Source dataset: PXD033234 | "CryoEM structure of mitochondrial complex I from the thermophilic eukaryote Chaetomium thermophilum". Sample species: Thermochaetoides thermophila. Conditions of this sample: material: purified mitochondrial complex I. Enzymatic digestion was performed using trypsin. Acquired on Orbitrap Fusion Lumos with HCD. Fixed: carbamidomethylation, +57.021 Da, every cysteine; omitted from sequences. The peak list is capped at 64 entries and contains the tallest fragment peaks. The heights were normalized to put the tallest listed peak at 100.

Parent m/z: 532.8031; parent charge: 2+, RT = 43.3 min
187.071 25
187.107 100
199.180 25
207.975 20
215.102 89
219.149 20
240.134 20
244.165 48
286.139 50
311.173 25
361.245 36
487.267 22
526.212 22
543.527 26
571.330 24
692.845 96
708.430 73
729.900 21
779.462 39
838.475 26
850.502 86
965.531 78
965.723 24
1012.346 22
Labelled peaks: 361.25 = y3 +TLK, 708.43 = y6 +SFL, 779.46 = y7 +A, 850.50 = y8 +A, 965.53 = y9 +D, 215.10 = b2 +VD, 286.14 = b3 +A, 187.11 = a2, 187.07 = internal DA
Shortlist:
  VDAASFLTLK (prob. 99%)
PTMs: none
Error: +0.3 ppm
Explained intensity: 57%
Bonds covered: 5 of 9
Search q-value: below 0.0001